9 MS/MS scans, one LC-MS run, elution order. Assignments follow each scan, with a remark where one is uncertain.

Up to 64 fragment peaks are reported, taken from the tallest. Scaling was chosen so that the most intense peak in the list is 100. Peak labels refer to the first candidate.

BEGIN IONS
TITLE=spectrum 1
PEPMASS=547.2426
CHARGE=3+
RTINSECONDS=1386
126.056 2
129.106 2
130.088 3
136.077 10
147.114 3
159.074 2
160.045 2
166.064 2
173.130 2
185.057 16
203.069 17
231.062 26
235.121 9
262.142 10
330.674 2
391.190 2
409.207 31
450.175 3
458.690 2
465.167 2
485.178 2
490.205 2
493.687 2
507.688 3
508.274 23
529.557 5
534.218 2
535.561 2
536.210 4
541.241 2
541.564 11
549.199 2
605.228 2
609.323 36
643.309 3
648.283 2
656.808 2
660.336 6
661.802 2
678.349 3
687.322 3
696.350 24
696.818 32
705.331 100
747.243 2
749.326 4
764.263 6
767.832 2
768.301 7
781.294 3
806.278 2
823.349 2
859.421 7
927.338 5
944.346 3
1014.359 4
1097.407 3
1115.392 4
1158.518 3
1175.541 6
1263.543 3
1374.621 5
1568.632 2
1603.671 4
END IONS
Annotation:
130.088  y1-NH3
136.077  immonium Y
147.114  y1
159.074  b2
490.205  b5
508.274  y4
541.241  p-H2O+++
541.564  p-NH3+++
1115.392  b10-NH3
1568.632  y13
Best hit: ASECVQTYFCDVFK (prob. 0.65); or other (prob. 0.35)
Precursor neutral mass: 1638.706 Da

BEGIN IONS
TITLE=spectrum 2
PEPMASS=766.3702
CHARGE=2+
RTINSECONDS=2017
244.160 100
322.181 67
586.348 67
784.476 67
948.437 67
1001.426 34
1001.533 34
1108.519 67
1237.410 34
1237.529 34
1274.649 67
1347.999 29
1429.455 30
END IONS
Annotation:
586.348  y5
784.476  y7
1001.533  y9
1274.649  y11
Best hit: EQWSNCPTIGQIR (prob. 0.90)
Elemental formula: C65H102N20O21S
Precursor mass error: +0.6 ppm
Protein match: Cathepsin B (Ctsb, P10605)
Organism: Mus musculus
Precursor neutral mass: 1530.726 Da

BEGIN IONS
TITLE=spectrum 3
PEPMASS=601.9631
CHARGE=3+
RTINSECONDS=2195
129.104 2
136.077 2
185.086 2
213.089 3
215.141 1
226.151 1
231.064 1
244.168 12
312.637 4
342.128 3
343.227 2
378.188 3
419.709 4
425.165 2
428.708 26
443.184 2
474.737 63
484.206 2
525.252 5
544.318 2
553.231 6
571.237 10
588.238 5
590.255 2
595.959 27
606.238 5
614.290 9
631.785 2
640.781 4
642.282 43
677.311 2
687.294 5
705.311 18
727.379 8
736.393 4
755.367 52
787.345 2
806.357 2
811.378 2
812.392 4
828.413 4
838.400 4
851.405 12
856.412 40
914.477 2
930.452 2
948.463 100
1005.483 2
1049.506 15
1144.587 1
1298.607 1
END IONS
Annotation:
129.104  y1-H2O
378.188  b6++
419.709  b7-H2O++
428.708  b7++
474.737  y9++
525.252  y10++
595.959  p-H2O+++
727.379  a6
755.367  b6
828.413  a7
838.400  b7-H2O
856.412  b7
930.452  y9-H2O
948.463  y9
1049.506  y10
Best hit: RTTRCHTSSLSSPENK (prob. 0.60); or other (prob. 0.40)
Precursor neutral mass: 1802.867 Da

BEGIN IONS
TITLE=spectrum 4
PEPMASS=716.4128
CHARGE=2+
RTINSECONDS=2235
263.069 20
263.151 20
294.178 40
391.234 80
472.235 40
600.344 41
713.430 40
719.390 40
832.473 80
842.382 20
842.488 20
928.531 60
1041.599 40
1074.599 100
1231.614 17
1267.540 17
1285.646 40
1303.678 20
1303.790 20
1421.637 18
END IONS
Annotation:
294.178  y2
391.234  y3
472.235  internal-TQEI
600.344  b5
713.430  b6
719.390  y6
832.473  y7
928.531  b8
1041.599  b9
1074.599  y9
1303.678  y11
Best hit: KTQEILSQLPFK (prob. 0.99)
Elemental formula: C66H110N16O19
Precursor mass error: -1.6 ppm
Protein match: Glutaredoxin-1 (Glrx, Q9QUH0)
Organism: Mus musculus
Precursor neutral mass: 1430.811 Da

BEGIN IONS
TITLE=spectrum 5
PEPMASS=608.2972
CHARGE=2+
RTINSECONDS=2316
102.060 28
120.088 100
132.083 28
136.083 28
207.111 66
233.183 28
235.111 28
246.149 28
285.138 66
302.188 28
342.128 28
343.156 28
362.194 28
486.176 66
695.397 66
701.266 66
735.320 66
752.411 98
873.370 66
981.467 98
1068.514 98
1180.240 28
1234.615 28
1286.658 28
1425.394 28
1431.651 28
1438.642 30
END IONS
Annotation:
207.111  a2
235.111  b2
695.397  y5
752.411  y6
981.467  y8
1068.514  y9
Best hit: FSDNGFLM(+15.99)IR (prob. 0.90)
Elemental formula: C54H82N14O16S
Precursor mass error: +3.7 ppm
Protein match: Beta-mannosidase (Manba, Q8K2I4)
Organism: Mus musculus
Precursor neutral mass: 1214.580 Da

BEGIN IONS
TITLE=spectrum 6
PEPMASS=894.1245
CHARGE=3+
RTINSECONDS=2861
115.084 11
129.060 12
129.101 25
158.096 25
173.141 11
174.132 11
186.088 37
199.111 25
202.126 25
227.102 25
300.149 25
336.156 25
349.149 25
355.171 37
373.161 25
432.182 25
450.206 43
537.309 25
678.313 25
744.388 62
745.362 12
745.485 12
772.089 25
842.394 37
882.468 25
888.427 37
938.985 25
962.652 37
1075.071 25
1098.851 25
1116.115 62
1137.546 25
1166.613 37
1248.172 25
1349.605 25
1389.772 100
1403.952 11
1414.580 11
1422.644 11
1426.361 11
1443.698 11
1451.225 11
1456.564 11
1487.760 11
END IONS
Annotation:
129.101  y1-H2O
158.096  a2
186.088  b2
199.111  internal-TP
227.102  internal-PE
336.156  internal-AYT
349.149  b3
432.182  b4-H2O
450.206  b4
537.309  y9-H2O++
678.313  internal-PNSEHL
882.468  y16++
888.427  p-NH3+++
938.985  y17++
1116.115  y20++
1166.613  y21++
1248.172  y22++
1389.772  y12
Best hit: NAYTPQEIM(+15.99)GGIPNSEHLLPELLK (prob. 0.90)
Elemental formula: C119H190N30O38S
Precursor mass error: -2.3 ppm
Protein match: N-acetylgalactosamine-6-sulfatase (Galns, Q571E4)
Organism: Mus musculus
Precursor neutral mass: 2679.352 Da

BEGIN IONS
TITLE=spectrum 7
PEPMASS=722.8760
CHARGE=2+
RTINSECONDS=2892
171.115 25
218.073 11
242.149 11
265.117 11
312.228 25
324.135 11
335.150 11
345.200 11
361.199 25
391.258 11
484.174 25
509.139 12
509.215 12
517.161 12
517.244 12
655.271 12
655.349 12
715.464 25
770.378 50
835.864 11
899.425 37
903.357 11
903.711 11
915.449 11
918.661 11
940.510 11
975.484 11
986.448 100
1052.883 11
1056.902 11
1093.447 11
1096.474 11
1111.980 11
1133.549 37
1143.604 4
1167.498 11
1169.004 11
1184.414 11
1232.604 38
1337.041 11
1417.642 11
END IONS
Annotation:
312.228  b3
655.349  y5
770.378  y6
899.425  y7
986.448  y8
1133.549  y9
1232.604  y10
Best hit: VLVFSEDGYFLR (prob. 0.99)
Elemental formula: C69H101N15O19
Precursor mass error: -1.6 ppm
Protein match: NHL repeat-containing protein 3 (Nhlrc3, Q8CCH2)
Organism: Mus musculus
Precursor neutral mass: 1443.737 Da

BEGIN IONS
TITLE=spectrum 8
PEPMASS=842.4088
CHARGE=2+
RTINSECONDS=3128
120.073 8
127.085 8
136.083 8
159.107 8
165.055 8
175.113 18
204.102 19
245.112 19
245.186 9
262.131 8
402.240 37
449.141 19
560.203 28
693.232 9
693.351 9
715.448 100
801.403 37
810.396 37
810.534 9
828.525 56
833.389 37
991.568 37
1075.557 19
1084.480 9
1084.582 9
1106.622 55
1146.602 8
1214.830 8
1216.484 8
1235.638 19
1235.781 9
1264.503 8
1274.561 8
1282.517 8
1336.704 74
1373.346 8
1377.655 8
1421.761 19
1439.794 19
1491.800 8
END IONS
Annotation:
175.113  y1
402.240  y3
449.141  b4
560.203  b5-H2O
693.232  b6
715.448  y6
810.396  p-CH4SO++
810.534  y7-H2O
828.525  y7
833.389  p-H2O++
991.568  y8
1106.622  y9
1235.638  y10
1264.503  b11-H2O
1282.517  b11
1336.704  y11
1377.655  b12-H2O
1421.761  y12-H2O
Best hit: M(+15.99)PCTEDYLSLILNR (prob. 0.99)
Elemental formula: C72H118N18O24S2
Precursor mass error: +1.3 ppm
Protein match: Albumin (ALB, P02769)
Organism: Bos taurus
Precursor neutral mass: 1682.803 Da

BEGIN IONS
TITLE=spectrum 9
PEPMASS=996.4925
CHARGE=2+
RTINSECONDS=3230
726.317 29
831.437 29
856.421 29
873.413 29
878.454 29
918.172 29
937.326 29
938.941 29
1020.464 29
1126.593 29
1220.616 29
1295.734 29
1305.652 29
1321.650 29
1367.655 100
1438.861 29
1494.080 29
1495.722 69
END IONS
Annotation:
856.421  y7-NH3
873.413  b9
1020.464  y8
1220.616  y10
1321.650  b13
1367.655  y11
1495.722  y13
Best hit: NGPVEGAFTVFSDFLTYK (prob. 0.90)
Elemental formula: C94H134N20O28
Precursor mass error: +1.4 ppm
Protein match: Cathepsin B (Ctsb, P10605)
Organism: Mus musculus
Precursor neutral mass: 1990.970 Da

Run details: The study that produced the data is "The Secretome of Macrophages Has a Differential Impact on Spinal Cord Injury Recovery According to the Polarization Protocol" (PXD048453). Species of origin: Mus musculus. Conditioned medium concentrated on 5 kDa filters, TCA precipitated, short SDS-PAGE (GeLC), in-gel trypsin digestion; nanoLC C18 with DMSO/formic acid mobile phases on TripleTOF 6600, positive ESI, DDA and SWATH acquisition. Conditions of this sample: strain: C57BL/6; material: secretome (conditioned medium) of spleen-derived macrophages; medium: RPMI with 1% penicillin-streptomycin (serum-free, 12 h conditioning). Enzyme: trypsin. Tandem mass spectra were obtained on TripleTOF 6600.